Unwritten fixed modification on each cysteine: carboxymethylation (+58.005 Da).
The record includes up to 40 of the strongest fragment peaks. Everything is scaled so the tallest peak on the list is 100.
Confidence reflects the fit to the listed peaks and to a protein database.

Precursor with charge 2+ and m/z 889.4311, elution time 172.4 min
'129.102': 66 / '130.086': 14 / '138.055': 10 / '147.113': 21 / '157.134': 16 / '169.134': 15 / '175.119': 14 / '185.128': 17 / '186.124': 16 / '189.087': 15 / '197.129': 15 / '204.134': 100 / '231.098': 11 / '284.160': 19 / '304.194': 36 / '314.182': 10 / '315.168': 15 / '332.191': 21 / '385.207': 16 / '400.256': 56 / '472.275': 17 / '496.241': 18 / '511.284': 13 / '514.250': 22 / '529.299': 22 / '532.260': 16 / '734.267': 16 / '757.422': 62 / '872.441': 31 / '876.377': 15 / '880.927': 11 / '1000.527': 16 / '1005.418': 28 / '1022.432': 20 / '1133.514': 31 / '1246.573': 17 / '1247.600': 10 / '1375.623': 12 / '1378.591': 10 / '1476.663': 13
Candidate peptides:
#1 STITEIKECADEPVGK	0.99
Modifications: only the fixed ones | Mass error: +1.4 ppm | Explained intensity: 62% | Cleavages seen: 10 of 15 | Protein match: Golgi apparatus protein 1 (GLG1, F7HV21) | Protein's organism: Callithrix jacchus | Residues whose order the peaks leave open: S1-T2, I3-T4, C9-D11, P13-V14
Ions assigned: 129.10 = y1-H2O; 130.09 = y1-NH3; 147.11 = y1; 169.13 = int PV-CO; 186.12 = y2-H2O; 189.09 = b2; 197.13 = int PV; 204.13 = y2; 231.10 = int TE; 284.16 = b3-H2O; 385.21 = b4-H2O; 400.26 = y4; 472.28 = int TEIK; 511.28 = y5-H2O; 514.25 = b5-H2O; 529.30 = y5; 532.26 = b5; 876.38 = y8; 880.93 = parent-NH3(2+); 1005.42 = y9; 1133.51 = y10; 1375.62 = y12; 1378.59 = b12

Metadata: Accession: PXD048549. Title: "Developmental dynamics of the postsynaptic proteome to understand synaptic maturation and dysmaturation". Species listed for the study: Callithrix jacchus and Mus musculus. Conditions of this sample: health: normal; time: adult; extract: postsynaptic density fraction. The digestion used trypsin. Note that the data were acquired on Q Exactive HF-X with HCD fragmentation.